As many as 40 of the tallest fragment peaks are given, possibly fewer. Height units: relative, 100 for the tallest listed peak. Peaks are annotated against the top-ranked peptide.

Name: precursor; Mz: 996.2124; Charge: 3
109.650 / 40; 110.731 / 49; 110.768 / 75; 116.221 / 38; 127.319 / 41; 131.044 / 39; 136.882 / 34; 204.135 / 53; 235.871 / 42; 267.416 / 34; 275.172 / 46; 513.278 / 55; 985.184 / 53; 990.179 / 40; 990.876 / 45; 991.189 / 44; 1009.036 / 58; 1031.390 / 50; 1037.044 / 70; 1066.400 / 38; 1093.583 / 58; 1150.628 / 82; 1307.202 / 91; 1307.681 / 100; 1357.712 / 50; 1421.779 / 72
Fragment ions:
y2	204.135
y3	275.172
b5	513.278
b19++	1037.044
b20++	1093.583
b24++	1307.202
Best candidate: GLRADFIPERFVAESVVEGLLAQDVAGK
Match confidence: weak, 60%
Observed mass: 2985.615 Da

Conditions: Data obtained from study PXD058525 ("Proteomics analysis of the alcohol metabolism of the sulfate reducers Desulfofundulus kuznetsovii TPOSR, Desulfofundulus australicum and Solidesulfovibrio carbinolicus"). Recorded for this sample: material: cells; genotype: wild type; treatment: electron donor: ethanol; dose: 20 mM; medium: sulfate basal medium with cobalt and vitamin B12; time: mid-exponential phase. Digested with trypsin. Spectra were recorded on Orbitrap Exploris 480 using HCD fragmentation.